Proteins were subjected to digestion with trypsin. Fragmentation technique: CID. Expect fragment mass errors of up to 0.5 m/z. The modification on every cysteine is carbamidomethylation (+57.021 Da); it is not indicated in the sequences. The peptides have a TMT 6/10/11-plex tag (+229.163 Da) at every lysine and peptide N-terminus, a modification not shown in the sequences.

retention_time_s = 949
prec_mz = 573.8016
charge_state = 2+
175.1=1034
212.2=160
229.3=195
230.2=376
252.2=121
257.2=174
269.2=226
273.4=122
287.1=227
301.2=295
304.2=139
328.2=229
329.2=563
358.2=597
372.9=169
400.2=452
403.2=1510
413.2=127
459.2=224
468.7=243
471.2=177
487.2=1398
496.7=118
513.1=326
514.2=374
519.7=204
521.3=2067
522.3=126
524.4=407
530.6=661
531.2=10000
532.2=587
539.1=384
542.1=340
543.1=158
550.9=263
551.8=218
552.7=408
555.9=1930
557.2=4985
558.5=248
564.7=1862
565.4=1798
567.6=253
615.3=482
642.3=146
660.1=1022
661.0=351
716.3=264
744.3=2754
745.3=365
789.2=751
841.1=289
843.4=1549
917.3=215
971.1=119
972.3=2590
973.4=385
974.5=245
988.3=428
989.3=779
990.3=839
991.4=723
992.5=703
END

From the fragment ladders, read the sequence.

The 2+ precursor ion, m/z 573.8016, has neutral mass 1145.589 Da.

b series, N-terminal end first, starting from the mass of a proton (1.007):
b1 358.2: +357.2 = Q with the terminal +229.16
b2 487.2: +129.0 = E
b3 615.3: +128.1 = Q
b4 744.3: +129.0 = E
b5 843.4: +99.1 = V
b6 972.3: +128.9 = E
Last b ion to MH+ minus water: 156.3 = R

The matching sequence is QEQEVER, which has a calculated mass of 1145.588 Da.

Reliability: 99%
Annotation:
y1	175.1
y2-NH3	287.1
b1	358.2
y3	403.2
a2	459.2
b2	487.2
y4-H2O	514.2
prec-H2O++	564.7
b3	615.3
y5-H2O	642.3
a4	716.3
b4	744.3
b4 M+1	745.3
b5	843.4
b6	972.3
b6 M+1	973.4